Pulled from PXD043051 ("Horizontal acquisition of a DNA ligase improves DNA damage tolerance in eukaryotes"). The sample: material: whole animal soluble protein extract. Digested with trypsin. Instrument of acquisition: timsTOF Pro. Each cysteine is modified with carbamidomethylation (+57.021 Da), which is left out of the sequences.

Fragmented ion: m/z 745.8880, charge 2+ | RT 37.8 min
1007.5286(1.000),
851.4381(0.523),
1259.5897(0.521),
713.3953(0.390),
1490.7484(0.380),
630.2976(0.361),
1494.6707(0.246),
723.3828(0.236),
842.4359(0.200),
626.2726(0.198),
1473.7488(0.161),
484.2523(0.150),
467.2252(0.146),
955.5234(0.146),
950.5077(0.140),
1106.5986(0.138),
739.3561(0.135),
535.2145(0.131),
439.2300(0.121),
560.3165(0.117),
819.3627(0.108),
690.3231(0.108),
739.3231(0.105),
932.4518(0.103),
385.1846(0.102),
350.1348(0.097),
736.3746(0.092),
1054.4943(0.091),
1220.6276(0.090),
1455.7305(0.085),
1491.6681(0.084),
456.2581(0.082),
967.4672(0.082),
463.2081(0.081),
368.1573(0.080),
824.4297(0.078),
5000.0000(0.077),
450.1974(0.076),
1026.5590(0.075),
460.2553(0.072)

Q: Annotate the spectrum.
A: [(560.3165, "y_5"), (723.3828, "y_6 +Y"), (851.4381, "y_7 +Q"), (950.5077, "y_8 +V"), (1007.5286, "y_9 +G"), (1106.5986, "y_10 +V"), (385.1846, "b_4"), (484.2523, "b_5 +V"), (368.1573, "b_4-NH3"), (467.2252, "b_5-NH3"), (456.2581, "a_5")]

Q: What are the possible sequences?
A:
1. GVNNVGVQYNGLTR, probability 99%

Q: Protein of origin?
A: Uncharacterized protein (EDS130_LOCUS14917, A0A814GVI1, Adineta ricciae), residues 259 to 272; it is shared, with other genes numbering 1.

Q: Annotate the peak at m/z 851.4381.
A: At m/z 851.4381: y_7, corresponding to the last 7 residues (QYNGLTR), charge 1+.

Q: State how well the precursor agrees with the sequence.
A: Theory gives m/z 745.8891; the error is then -1.5 ppm.

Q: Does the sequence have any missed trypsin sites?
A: None.